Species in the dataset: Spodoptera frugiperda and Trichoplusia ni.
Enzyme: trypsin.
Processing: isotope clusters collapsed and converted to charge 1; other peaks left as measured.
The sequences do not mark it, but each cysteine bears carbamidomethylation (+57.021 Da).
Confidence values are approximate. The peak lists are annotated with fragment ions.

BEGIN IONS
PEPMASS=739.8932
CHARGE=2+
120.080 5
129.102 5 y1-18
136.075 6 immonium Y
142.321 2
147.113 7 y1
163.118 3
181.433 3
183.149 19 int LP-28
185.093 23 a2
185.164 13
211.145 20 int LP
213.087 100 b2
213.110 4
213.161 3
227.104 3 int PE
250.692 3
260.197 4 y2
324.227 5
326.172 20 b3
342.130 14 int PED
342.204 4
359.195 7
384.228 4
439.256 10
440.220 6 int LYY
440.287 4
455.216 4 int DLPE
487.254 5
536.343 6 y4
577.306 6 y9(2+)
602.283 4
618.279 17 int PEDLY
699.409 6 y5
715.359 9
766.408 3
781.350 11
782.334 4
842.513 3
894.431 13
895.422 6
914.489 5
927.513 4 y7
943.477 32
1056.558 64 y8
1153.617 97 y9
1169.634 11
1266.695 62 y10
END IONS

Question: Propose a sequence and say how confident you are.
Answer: PDLPEDLYYLIK 0.99

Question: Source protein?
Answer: Small ribosomal subunit protein uS15 (RpS13, Q962R6, Spodoptera frugiperda), residues 82 to 93.

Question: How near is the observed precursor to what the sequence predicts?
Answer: Since the calculated m/z is 739.8925, the error works out to +0.9 ppm.